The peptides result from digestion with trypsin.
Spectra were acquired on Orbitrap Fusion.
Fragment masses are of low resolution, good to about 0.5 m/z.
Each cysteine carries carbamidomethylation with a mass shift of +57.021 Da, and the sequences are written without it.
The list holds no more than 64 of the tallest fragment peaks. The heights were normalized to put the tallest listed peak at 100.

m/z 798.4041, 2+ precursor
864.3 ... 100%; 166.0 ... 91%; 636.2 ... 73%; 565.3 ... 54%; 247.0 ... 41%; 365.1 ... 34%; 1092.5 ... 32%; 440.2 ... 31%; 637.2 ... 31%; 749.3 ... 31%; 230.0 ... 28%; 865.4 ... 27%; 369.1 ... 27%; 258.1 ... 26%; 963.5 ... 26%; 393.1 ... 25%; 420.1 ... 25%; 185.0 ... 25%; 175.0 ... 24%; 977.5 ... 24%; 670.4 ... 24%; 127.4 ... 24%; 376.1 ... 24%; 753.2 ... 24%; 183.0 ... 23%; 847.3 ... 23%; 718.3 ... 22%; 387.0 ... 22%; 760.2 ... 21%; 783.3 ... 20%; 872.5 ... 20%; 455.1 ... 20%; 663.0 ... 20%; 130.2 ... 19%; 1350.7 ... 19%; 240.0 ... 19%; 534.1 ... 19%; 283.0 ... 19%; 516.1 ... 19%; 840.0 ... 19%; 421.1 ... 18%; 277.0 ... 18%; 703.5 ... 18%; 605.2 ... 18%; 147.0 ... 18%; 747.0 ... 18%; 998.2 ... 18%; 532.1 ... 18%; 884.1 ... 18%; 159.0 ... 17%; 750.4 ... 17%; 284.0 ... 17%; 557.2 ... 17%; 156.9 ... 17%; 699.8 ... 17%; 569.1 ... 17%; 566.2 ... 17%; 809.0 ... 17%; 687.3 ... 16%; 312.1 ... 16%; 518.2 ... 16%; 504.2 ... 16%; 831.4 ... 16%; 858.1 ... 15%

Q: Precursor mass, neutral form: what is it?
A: With 1.00728 as the proton mass, (m/z − 1.00728) × 2 = 1594.794 Da.

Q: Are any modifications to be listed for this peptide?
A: Yes, modified as follows: oxidation on M2.

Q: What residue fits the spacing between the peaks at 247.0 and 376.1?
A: A residue mass of 129.0, that of glutamate (E), matches the observed gap of 129.1.

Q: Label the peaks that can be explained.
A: 147.0: y1 +K; 365.1: y3 +FA; 565.3: y5 +SL; 636.2: y6 +A; 749.3: y7 +I; 864.3: y8 +D; 963.5: y9 +V; 1092.5: y10 +E; 247.0: b2 +VM[Oxidation]; 376.1: b3 +E; 504.2: b4 +Q; 605.2: a5; 847.3: b7 or y8-NH3; 566.2: y5 iso1; 637.2: y6 iso1; 750.4: y7 iso1; 865.4: y8 iso1

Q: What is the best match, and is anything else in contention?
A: VM[Oxidation]EQEVDIASLFAK - 99%

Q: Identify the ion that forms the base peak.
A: m/z: 864.3 | Ion: y8 | Description: the last 8 residues (DIASLFAK), charge 1+